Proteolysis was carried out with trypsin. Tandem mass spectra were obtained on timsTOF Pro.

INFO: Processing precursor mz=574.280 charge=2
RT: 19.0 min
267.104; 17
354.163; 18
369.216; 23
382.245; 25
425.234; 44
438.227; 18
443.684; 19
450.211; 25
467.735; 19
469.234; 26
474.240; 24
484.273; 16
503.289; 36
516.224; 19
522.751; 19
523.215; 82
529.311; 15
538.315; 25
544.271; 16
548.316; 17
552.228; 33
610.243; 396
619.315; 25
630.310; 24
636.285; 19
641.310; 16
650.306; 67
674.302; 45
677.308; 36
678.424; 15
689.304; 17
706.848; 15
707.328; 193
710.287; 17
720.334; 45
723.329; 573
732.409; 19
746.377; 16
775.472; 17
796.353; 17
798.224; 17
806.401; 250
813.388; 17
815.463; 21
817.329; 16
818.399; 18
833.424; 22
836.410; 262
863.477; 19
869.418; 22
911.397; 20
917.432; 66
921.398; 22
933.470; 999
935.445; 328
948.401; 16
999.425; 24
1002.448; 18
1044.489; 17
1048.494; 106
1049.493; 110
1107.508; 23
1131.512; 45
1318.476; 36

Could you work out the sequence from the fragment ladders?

The precursor at m/z 574.280 with charge 2+ has a neutral mass of 1146.545 Da.

y fragments, read from the C-terminus, starting with one water and one proton (19.018):
y? 523.215: +504.197 = a gap of unknown composition
y? 610.243: +87.028 = S
y? 723.329: +113.086 = L/I
y? 836.410: +113.081 = L/I
y? 933.470: +97.060 = P
y? 1048.494: +115.024 = D
MH+ - last y ion: 99.06 = V

Beginning at a proton (1.007), read the b ions from the N-terminus:
b? 425.234: +424.227 = a gap of unknown composition
b? 538.315: +113.081 = L/I

Sequence with mass gaps: VDPLLS<504.197>. L is written for L/I.

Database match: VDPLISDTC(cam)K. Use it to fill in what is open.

The gap of 504.197 is DTC(cam)K, calculated 504.200.
Calculated mass 1146.559 Da; observed 1146.545 Da.

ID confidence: confident
Peak labels:
425.234	b4
523.215	y4
538.315	b5
610.243	y5
723.329	y6
818.399	y7-H2O
836.410	y7
933.470	y8
1048.494	y9
1049.493	y9 isotope